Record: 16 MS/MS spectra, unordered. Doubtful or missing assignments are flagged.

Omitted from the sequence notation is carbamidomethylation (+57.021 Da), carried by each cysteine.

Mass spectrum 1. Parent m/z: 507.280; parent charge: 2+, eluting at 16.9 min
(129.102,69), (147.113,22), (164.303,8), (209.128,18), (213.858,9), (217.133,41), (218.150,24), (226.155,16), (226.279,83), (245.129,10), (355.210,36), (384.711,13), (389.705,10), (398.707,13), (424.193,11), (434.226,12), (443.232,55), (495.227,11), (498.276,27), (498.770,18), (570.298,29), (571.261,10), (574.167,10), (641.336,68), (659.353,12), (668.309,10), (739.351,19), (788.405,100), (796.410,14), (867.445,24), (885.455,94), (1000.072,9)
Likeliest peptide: KPFAGASHAK (confidence 99%)
Ion assignments:
(129.102,69) (y1-H2O), (147.113,22) (y1), (164.303,8) (?), (209.128,18) (b2-NH3), (213.858,9) (?), (217.133,41) (internal-PF-CO), (218.150,24) (y2), (226.155,16) (b2), (226.279,83) (?), (245.129,10) (internal-PF), (355.210,36) (y3), (384.711,13) (?), (389.705,10) (b8-H2O++), (398.707,13) (b8++), (424.193,11) (?), (434.226,12) (b9++), (443.232,55) (y9++), (495.227,11) (?), (498.276,27) (parent-H2O++), (498.770,18) (parent-NH3++), (570.298,29) (y6), (571.261,10) (?), (574.167,10) (?), (641.336,68) (y7), (659.353,12) (b7), (668.309,10) (?), (739.351,19) (?), (788.405,100) (y8), (796.410,14) (b8), (867.445,24) (b9), (885.455,94) (y9), (1000.072,9) (?)

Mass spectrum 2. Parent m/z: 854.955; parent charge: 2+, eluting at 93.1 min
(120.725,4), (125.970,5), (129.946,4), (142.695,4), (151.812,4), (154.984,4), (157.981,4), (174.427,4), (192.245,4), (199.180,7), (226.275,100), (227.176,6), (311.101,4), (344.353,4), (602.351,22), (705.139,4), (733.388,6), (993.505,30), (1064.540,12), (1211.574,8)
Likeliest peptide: LLSALM[Oxidation]APYMPSLSAK (confidence 90%)
Ion assignments:
(120.725,4) (?), (125.970,5) (?), (129.946,4) (?), (142.695,4) (?), (151.812,4) (?), (154.984,4) (?), (157.981,4) (?), (174.427,4) (?), (192.245,4) (?), (199.180,7) (a2), (226.275,100) (?), (227.176,6) (b2), (311.101,4) (?), (344.353,4) (?), (602.351,22) (y6), (705.139,4) (?), (733.388,6) (y7), (993.505,30) (y9), (1064.540,12) (y10), (1211.574,8) (y11)

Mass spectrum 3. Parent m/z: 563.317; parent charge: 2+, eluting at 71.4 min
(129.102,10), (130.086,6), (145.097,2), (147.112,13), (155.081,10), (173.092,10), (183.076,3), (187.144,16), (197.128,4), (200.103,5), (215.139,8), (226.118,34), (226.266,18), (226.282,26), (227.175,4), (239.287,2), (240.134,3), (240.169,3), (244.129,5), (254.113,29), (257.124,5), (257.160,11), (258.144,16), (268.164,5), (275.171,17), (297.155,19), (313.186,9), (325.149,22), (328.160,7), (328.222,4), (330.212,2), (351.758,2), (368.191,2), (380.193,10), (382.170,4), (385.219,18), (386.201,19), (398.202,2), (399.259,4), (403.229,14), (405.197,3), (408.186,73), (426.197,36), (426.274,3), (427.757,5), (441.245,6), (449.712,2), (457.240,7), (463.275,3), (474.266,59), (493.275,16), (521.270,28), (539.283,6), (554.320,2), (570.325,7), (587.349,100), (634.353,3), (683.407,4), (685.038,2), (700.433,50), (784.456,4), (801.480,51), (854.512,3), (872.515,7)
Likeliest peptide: [Gln->pyro-Glu]-QAAATILAQQK (confidence 99%)
Ion assignments:
(129.102,10) (y1-H2O), (130.086,6) (y1-NH3), (145.097,2) (internal-AT-CO), (147.112,13) (y1), (155.081,10) (a2), (173.092,10) (internal-AT), (183.076,3) (b2), (187.144,16) (internal-TI-CO), (197.128,4) (internal-TI-H2O), (200.103,5) (internal-AQ), (215.139,8) (internal-TI), (226.118,34) (a3), (226.266,18) (?), (226.282,26) (?), (227.175,4) (internal-IL), (239.287,2) (?), (240.134,3) (?), (240.169,3) (?), (244.129,5) (internal-AAT), (254.113,29) (b3), (257.124,5) (internal-QQ), (257.160,11) (y2-H2O), (258.144,16) (y2-NH3), (268.164,5) (?), (275.171,17) (y2), (297.155,19) (a4), (313.186,9) (internal-LAQ), (325.149,22) (b4), (328.160,7) (internal-AQQ), (328.222,4) (internal-TIL), (330.212,2) (?), (351.758,2) (?), (368.191,2) (?), (380.193,10) (?), (382.170,4) (?), (385.219,18) (y3-H2O), (386.201,19) (y3-NH3), (398.202,2) (a5), (399.259,4) (internal-ATIL), (403.229,14) (y3), (405.197,3) (?), (408.186,73) (b5-H2O), (426.197,36) (b5), (426.274,3) (?), (427.757,5) (y8-H2O++), (441.245,6) (internal-LAQQ), (449.712,2) (?), (457.240,7) (y4-NH3), (463.275,3) (y9-H2O++), (474.266,59) (y4), (493.275,16) (?), (521.270,28) (b6-H2O), (539.283,6) (b6), (554.320,2) (?), (570.325,7) (y5-NH3), (587.349,100) (y5), (634.353,3) (b7-H2O), (683.407,4) (y6-NH3), (685.038,2) (?), (700.433,50) (y6), (784.456,4) (y7-NH3), (801.480,51) (y7), (854.512,3) (y8-H2O), (872.515,7) (y8)

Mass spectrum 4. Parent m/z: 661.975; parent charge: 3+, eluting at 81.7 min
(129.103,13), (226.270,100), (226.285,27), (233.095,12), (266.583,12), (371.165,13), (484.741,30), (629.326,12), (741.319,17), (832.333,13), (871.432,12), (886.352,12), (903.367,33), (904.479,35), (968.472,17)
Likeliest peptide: IPMGGTDCALPM[Oxidation]IYATEK (confidence 60%)
Ion assignments:
(129.103,13) (y1-H2O), (226.270,100) (?), (226.285,27) (?), (233.095,12) (?), (266.583,12) (?), (371.165,13) (?), (484.741,30) (y8++), (629.326,12) (?), (741.319,17) (?), (832.333,13) (b8), (871.432,12) (y7), (886.352,12) (?), (903.367,33) (b9), (904.479,35) (y8-CH4SO), (968.472,17) (y8)

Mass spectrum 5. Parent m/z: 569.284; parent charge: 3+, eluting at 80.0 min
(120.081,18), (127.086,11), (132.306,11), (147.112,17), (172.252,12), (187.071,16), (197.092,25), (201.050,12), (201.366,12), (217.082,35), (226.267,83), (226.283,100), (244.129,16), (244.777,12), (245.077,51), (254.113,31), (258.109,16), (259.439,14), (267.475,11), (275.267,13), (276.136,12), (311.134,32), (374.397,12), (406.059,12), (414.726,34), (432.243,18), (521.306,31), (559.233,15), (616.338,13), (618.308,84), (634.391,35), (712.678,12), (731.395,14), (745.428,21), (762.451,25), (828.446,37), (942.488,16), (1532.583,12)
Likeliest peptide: DEATAAAGEQQLGAFVK (confidence 90%)
Ion assignments:
(120.081,18) (imm. F), (127.086,11) (?), (132.306,11) (?), (147.112,17) (y1), (172.252,12) (?), (187.071,16) (?), (197.092,25) (?), (201.050,12) (?), (201.366,12) (?), (217.082,35) (a2), (226.267,83) (?), (226.283,100) (?), (244.129,16) (internal-ATA), (244.777,12) (?), (245.077,51) (b2), (254.113,31) (?), (258.109,16) (internal-AGE), (259.439,14) (?), (267.475,11) (?), (275.267,13) (?), (276.136,12) (internal-GAF), (311.134,32) (?), (374.397,12) (?), (406.059,12) (?), (414.726,34) (?), (432.243,18) (?), (521.306,31) (y5), (559.233,15) (b6), (616.338,13) (?), (618.308,84) (?), (634.391,35) (y6), (712.678,12) (?), (731.395,14) (y15++), (745.428,21) (y7-NH3), (762.451,25) (y7), (828.446,37) (?), (942.488,16) (?), (1532.583,12) (?)

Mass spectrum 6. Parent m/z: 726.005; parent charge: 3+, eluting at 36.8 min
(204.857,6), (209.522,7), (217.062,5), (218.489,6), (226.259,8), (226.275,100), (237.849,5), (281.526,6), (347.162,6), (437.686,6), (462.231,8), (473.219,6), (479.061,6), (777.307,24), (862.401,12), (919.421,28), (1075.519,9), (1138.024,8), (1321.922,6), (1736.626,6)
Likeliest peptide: M[Oxidation]VGESQEPVGAGVGGSQQGGSNK (confidence 60%)
Ion assignments:
(204.857,6) (?), (209.522,7) (?), (217.062,5) (?), (218.489,6) (?), (226.259,8) (?), (226.275,100) (?), (237.849,5) (?), (281.526,6) (?), (347.162,6) (?), (437.686,6) (?), (462.231,8) (y5), (473.219,6) (?), (479.061,6) (?), (777.307,24) (b7), (862.401,12) (y9), (919.421,28) (y10), (1075.519,9) (y12), (1138.024,8) (?), (1321.922,6) (?), (1736.626,6) (?)

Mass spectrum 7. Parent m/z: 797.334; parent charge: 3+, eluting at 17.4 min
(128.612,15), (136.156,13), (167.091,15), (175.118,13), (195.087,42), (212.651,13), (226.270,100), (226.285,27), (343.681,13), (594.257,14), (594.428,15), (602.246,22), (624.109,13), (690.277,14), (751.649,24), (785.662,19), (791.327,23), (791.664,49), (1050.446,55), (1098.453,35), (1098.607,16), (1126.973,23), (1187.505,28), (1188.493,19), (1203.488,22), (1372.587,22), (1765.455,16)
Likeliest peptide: HGSGSGHSSSHGQHGSGSSYSYSR (confidence 90%)
Ion assignments:
(128.612,15) (?), (136.156,13) (?), (167.091,15) (a2), (175.118,13) (y1), (195.087,42) (b2), (212.651,13) (?), (226.270,100) (?), (226.285,27) (?), (343.681,13) (?), (594.257,14) (y11++), (594.428,15) (?), (602.246,22) (b13++), (624.109,13) (?), (690.277,14) (b15-H2O++), (751.649,24) (y23+++), (785.662,19) (?), (791.327,23) (parent-H2O+++), (791.664,49) (parent-NH3+++), (1050.446,55) (y10), (1098.453,35) (y22++), (1098.607,16) (?), (1126.973,23) (y23++), (1187.505,28) (y11), (1188.493,19) (?), (1203.488,22) (b13), (1372.587,22) (y13), (1765.455,16) (?)

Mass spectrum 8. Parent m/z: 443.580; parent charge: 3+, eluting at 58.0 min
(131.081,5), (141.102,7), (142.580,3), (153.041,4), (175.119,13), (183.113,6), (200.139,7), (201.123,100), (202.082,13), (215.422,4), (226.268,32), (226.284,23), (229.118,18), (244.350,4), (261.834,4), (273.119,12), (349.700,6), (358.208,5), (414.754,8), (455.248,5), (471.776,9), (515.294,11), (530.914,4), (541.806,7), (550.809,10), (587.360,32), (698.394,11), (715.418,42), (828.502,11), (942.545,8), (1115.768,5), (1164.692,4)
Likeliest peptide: DLASNIQGNLKR (confidence 99%)
Ion assignments:
(131.081,5) (?), (141.102,7) (?), (142.580,3) (?), (153.041,4) (?), (175.119,13) (y1), (183.113,6) (?), (200.139,7) (y3-NH3++), (201.123,100) (a2), (202.082,13) (internal-SN), (215.422,4) (?), (226.268,32) (?), (226.284,23) (?), (229.118,18) (b2), (244.350,4) (?), (261.834,4) (?), (273.119,12) (internal-ASN), (349.700,6) (y6-NH3++), (358.208,5) (?), (414.754,8) (y7++), (455.248,5) (?), (471.776,9) (y8++), (515.294,11) (y9++), (530.914,4) (?), (541.806,7) (y10-H2O++), (550.809,10) (y10++), (587.360,32) (y5), (698.394,11) (y6-NH3), (715.418,42) (y6), (828.502,11) (y7), (942.545,8) (y8), (1115.768,5) (?), (1164.692,4) (?)

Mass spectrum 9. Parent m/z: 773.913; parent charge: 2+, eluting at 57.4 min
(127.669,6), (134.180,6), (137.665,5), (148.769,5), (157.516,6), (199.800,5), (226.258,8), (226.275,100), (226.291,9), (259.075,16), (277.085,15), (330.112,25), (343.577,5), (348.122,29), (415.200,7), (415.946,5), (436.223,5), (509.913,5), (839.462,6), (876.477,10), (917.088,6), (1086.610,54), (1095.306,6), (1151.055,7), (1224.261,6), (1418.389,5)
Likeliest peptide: EM[Oxidation]AIPISQQTAITK (confidence 90%)
Ion assignments:
(127.669,6) (?), (134.180,6) (?), (137.665,5) (?), (148.769,5) (?), (157.516,6) (?), (199.800,5) (?), (226.258,8) (?), (226.275,100) (?), (226.291,9) (?), (259.075,16) (b2-H2O), (277.085,15) (b2), (330.112,25) (b3-H2O), (343.577,5) (?), (348.122,29) (b3), (415.200,7) (?), (415.946,5) (?), (436.223,5) (?), (509.913,5) (?), (839.462,6) (?), (876.477,10) (y8), (917.088,6) (?), (1086.610,54) (y10), (1095.306,6) (?), (1151.055,7) (?), (1224.261,6) (?), (1418.389,5) (?)

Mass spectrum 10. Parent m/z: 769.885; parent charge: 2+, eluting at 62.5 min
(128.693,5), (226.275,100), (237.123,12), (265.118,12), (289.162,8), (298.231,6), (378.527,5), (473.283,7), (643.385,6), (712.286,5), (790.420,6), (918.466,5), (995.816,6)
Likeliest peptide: TYLENQM[Oxidation]AVALGGR (confidence 90%)
Ion assignments:
(128.693,5) (?), (226.275,100) (?), (237.123,12) (a2), (265.118,12) (b2), (289.162,8) (y3), (298.231,6) (?), (378.527,5) (?), (473.283,7) (y5), (643.385,6) (y7), (712.286,5) (?), (790.420,6) (y8), (918.466,5) (y9), (995.816,6) (?)

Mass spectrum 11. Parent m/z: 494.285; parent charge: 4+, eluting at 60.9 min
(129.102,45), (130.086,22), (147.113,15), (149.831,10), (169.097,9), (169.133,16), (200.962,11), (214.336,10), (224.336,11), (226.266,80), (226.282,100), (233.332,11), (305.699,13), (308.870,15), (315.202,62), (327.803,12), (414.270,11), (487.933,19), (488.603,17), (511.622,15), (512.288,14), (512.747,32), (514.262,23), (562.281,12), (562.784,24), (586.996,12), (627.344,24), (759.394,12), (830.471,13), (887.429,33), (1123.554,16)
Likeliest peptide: IREDLMEHVIKPVVPAK (confidence 99%)
Ion assignments:
(129.102,45) (y1-H2O), (130.086,22) (y1-NH3), (147.113,15) (y1), (149.831,10) (?), (169.097,9) (internal-PA), (169.133,16) (?), (200.962,11) (?), (214.336,10) (?), (224.336,11) (?), (226.266,80) (?), (226.282,100) (?), (233.332,11) (?), (305.699,13) (y6++), (308.870,15) (?), (315.202,62) (y3), (327.803,12) (?), (414.270,11) (y4), (487.933,19) (b12+++), (488.603,17) (?), (511.622,15) (?), (512.288,14) (?), (512.747,32) (b8++), (514.262,23) (b4), (562.281,12) (b9++), (562.784,24) (?), (586.996,12) (?), (627.344,24) (b5), (759.394,12) (?), (830.471,13) (b14++), (887.429,33) (b7), (1123.554,16) (b9)

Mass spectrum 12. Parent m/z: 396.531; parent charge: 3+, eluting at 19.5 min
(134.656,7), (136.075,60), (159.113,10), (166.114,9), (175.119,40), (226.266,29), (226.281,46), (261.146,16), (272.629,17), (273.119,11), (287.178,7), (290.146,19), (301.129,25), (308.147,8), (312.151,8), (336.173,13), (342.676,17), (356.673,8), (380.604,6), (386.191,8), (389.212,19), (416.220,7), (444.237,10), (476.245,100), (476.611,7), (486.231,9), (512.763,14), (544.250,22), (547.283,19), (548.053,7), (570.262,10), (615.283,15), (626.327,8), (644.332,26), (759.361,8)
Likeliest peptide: YHKDPASVDR (confidence 99%)
Ion assignments:
(134.656,7) (?), (136.075,60) (imm. Y), (159.113,10) (?), (166.114,9) (?), (175.119,40) (y1), (226.266,29) (?), (226.281,46) (?), (261.146,16) (?), (272.629,17) (b4++), (273.119,11) (y2-NH3), (287.178,7) (?), (290.146,19) (y2), (301.129,25) (b2), (308.147,8) (?), (312.151,8) (b5-H2O++), (336.173,13) (?), (342.676,17) (?), (356.673,8) (b6++), (380.604,6) (?), (386.191,8) (?), (389.212,19) (y3), (416.220,7) (?), (444.237,10) (y8++), (476.245,100) (y4), (476.611,7) (?), (486.231,9) (?), (512.763,14) (y9++), (544.250,22) (b4), (547.283,19) (y5), (548.053,7) (?), (570.262,10) (?), (615.283,15) (?), (626.327,8) (y6-H2O), (644.332,26) (y6), (759.361,8) (y7)

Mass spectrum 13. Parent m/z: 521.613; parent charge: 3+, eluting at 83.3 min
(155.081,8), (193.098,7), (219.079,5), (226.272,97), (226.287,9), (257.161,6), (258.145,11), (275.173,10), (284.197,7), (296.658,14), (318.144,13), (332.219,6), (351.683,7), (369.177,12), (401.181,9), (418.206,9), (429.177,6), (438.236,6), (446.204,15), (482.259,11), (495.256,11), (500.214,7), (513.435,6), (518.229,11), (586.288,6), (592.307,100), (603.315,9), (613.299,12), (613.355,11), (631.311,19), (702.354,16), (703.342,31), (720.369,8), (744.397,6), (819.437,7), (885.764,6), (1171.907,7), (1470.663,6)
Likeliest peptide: MSELGLLVQPGYQK (confidence 99%)
Ion assignments:
(155.081,8) (internal-PG), (193.098,7) (?), (219.079,5) (b2), (226.272,97) (?), (226.287,9) (?), (257.161,6) (y2-H2O), (258.145,11) (y2-NH3), (275.173,10) (y2), (284.197,7) (internal-LGL), (296.658,14) (y5++), (318.144,13) (internal-PGY), (332.219,6) (?), (351.683,7) (?), (369.177,12) (?), (401.181,9) (?), (418.206,9) (?), (429.177,6) (?), (438.236,6) (y3), (446.204,15) (internal-QPGY), (482.259,11) (?), (495.256,11) (y4), (500.214,7) (b5-H2O), (513.435,6) (?), (518.229,11) (b5), (586.288,6) (?), (592.307,100) (y5), (603.315,9) (a6), (613.299,12) (b6-H2O), (613.355,11) (?), (631.311,19) (b6), (702.354,16) (?), (703.342,31) (y6-NH3), (720.369,8) (y6), (744.397,6) (b7), (819.437,7) (y7), (885.764,6) (?), (1171.907,7) (?), (1470.663,6) (?)

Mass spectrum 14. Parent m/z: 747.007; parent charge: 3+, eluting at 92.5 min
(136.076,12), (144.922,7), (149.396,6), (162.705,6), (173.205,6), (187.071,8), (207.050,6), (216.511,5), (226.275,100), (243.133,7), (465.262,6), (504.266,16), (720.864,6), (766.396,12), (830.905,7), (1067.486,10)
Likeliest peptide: GELSADVLEEEDGEYVDLEK (confidence 60%)
Ion assignments:
(136.076,12) (imm. Y), (144.922,7) (?), (149.396,6) (?), (162.705,6) (?), (173.205,6) (?), (187.071,8) (b2), (207.050,6) (?), (216.511,5) (?), (226.275,100) (?), (243.133,7) (?), (465.262,6) (?), (504.266,16) (y4), (720.864,6) (?), (766.396,12) (y6), (830.905,7) (?), (1067.486,10) (y9)

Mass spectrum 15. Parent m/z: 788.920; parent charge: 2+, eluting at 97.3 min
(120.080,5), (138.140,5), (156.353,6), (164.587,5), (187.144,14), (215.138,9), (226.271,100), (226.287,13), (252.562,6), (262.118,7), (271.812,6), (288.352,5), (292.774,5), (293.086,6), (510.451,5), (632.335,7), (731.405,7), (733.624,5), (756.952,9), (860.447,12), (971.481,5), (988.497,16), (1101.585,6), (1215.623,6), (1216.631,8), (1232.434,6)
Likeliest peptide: TLFNLQEVTDQIR (confidence 99%)
Ion assignments:
(120.080,5) (imm. F), (138.140,5) (?), (156.353,6) (?), (164.587,5) (?), (187.144,14) (a2), (215.138,9) (b2), (226.271,100) (?), (226.287,13) (?), (252.562,6) (?), (262.118,7) (?), (271.812,6) (?), (288.352,5) (?), (292.774,5) (?), (293.086,6) (?), (510.451,5) (?), (632.335,7) (y5), (731.405,7) (y6), (733.624,5) (?), (756.952,9) (?), (860.447,12) (y7), (971.481,5) (y8-NH3), (988.497,16) (y8), (1101.585,6) (y9), (1215.623,6) (y10), (1216.631,8) (y10 isotope), (1232.434,6) (?)

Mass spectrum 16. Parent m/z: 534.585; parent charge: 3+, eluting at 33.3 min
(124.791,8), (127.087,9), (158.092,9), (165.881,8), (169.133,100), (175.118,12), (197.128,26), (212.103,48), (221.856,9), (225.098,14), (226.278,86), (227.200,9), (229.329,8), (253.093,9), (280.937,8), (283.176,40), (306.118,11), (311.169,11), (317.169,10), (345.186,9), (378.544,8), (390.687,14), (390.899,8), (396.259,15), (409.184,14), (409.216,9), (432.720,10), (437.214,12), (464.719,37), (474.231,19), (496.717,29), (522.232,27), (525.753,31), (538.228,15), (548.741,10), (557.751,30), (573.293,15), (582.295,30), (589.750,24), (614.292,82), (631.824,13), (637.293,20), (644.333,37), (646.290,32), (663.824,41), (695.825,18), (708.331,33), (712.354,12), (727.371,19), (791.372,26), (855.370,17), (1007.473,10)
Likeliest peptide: GGPVLADHM[Oxidation]AVESM[Oxidation]R (confidence 99%)
Ion assignments:
(124.791,8) (?), (127.087,9) (?), (158.092,9) (y1-NH3), (165.881,8) (?), (169.133,100) (?), (175.118,12) (y1), (197.128,26) (?), (212.103,48) (b3), (221.856,9) (?), (225.098,14) (?), (226.278,86) (?), (227.200,9) (?), (229.329,8) (?), (253.093,9) (?), (280.937,8) (?), (283.176,40) (a4), (306.118,11) (?), (311.169,11) (b4), (317.169,10) (?), (345.186,9) (y3-CH4SO), (378.544,8) (?), (390.687,14) (?), (390.899,8) (?), (396.259,15) (?), (409.184,14) (y3), (409.216,9) (?), (432.720,10) (?), (437.214,12) (internal-LADH), (464.719,37) (y8-CH4SO++), (474.231,19) (y4-CH4SO), (496.717,29) (y8++), (522.232,27) (?), (525.753,31) (?), (538.228,15) (y4), (548.741,10) (?), (557.751,30) (y10-CH4SO++), (573.293,15) (?), (582.295,30) (?), (589.750,24) (y10++), (614.292,82) (y11-CH4SO++), (631.824,13) (?), (637.293,20) (y5), (644.333,37) (y6-CH4SO), (646.290,32) (y11++), (663.824,41) (y12-CH4SO++), (695.825,18) (y12++), (708.331,33) (y6), (712.354,12) (?), (727.371,19) (?), (791.372,26) (y7-CH4SO), (855.370,17) (y7), (1007.473,10) (?)

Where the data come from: The study's record names Synechocystis sp. PCC 6803 and Chlamydomonas reinhardtii. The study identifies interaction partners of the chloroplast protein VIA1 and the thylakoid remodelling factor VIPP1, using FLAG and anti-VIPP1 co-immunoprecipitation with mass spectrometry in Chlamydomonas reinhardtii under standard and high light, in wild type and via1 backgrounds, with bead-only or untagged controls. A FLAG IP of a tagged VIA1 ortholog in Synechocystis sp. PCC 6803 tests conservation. Experimental condition: extract: co-immunoprecipitation eluate, in-gel trypsin digest. Digest: trypsin. MS/MS fragmentation: HCD.